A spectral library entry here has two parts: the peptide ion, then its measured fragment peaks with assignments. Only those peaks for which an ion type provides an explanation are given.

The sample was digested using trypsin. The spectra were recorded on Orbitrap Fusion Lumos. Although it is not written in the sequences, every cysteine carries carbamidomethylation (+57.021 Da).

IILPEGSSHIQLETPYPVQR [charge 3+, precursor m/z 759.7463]
175.1193 <18> <y1>
199.1803 <90> <a2>
227.1035 <11> <int PE>
227.1755 <68> <b2>
482.2702 <15> <y4-NH3>
499.2994 <50> <y4>
595.2502 <37> <int PEGSSH>
662.3568 <11> <y5>
860.4634 <65> <y7>
960.9790 <7> <y17-NH3^2+>
989.5070 <57> <y8>
1102.5912 <62> <y9>
1212.6277 <14> <y10-H2O>
1213.6307 <14> <y10-NH3>
1230.6521 <100> <y10>
1343.7310 <64> <y11>
1480.7814 <8> <y12>
1937.9669 <77> <y17>
2051.0586 <17> <y18>
Chance of being right: 99%

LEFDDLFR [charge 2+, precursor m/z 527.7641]
102.0548 <9> <Imm-E>
120.0807 <19> <Imm-F>
175.1188 <16> <y1>
215.1387 <42> <a2>
243.1340 <19> <b2>
322.1864 <4> <y2>
435.2721 <20> <y3>
550.2986 <22> <y4>
665.3208 <22> <y5>
812.3910 <100> <y6>
941.4357 <27> <y7>
Chance of being right: 99%

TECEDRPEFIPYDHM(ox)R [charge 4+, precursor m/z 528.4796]
175.1194 <3> <y1>
203.1028 <24> <a2>
213.0873 <2> <b2-H2O>
231.0979 <9> <b2>
258.1561 <2> <y2-CH4SO>
374.1731 <2> <int PEF>
376.1516 <3> <int PYD>
395.2162 <15> <y3-CH4SO>
459.2139 <12> <y3>
498.2350 <2> <int EDRP>
510.2419 <13> <y4-CH4SO>
561.2103 <3> <int CEDR>
574.2433 <12> <y4>
673.3068 <15> <y5-CH4SO>
737.3069 <15> <y5>
770.3598 <100> <y6-CH4SO>
816.3495 <5> <y6-H2O>
834.3578 <96> <y6>
883.4374 <2> <y7-CH4SO>
1017.4044 <4> <b8>
1164.4626 <5> <b9>
1656.7826 <4> <y13-CH4SO>
1720.7646 <2> <y13>
Chance of being right: 99%

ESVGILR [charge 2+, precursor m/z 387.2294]
102.0546 <8> <a1>
112.0869 <4> <Imm-R-NH3>
158.0929 <8> <y1-NH3>
175.1194 <80> <y1>
189.0872 <7> <a2>
199.0716 <10> <b2-H2O>
217.0827 <5> <b2>
271.1773 <26> <y2-NH3>
288.2049 <34> <y2>
298.1435 <4> <b3-H2O>
401.2878 <12> <y3>
441.2868 <4> <y4-NH3>
458.3104 <100> <y4>
557.3781 <19> <y5>
644.4121 <8> <y6>
Chance of being right: 99%

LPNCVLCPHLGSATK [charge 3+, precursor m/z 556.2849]
147.1122 <12> <y1>
183.1482 <7> <a2>
207.1227 <4> <int PH-CO>
211.1433 <5> <b2>
212.1021 <16> <int PN>
232.1106 <8> <int CV-CO>
235.1176 <4> <int PH>
248.1593 <5> <y2>
260.1057 <7> <int CV>
274.1212 <4> <int LC>
275.0800 <13> <int NC>
372.1333 <13> <int PNC>
373.1892 <6> <int CVL>
374.1478 <13> <int NCV>
463.2520 <16> <y5>
471.2023 <8> <int PNCV>
487.2337 <4> <int NCVL>
563.2924 <4> <int PHLGSA>
567.2642 <3> <b5-NH3>
576.3344 <20> <y6>
584.2867 <10> <b5>
697.3632 <4> <b6>
713.3934 <26> <y7>
744.3176 <3> <int PNCVLC>
792.4323 <7> <y8-H2O>
810.4508 <88> <y8>
952.4705 <6> <y9-H2O>
970.4771 <46> <y9>
1063.5161 <4> <a9>
1083.5602 <55> <y10>
1091.5178 <6> <b9>
1182.6251 <18> <y11>
1342.6675 <23> <y12>
1439.6848 <8> <y13-NH3>
1456.7039 <20> <y13>
1536.7280 <21> <y14-NH3>
1553.7490 <100> <y14>
Chance of being right: 99%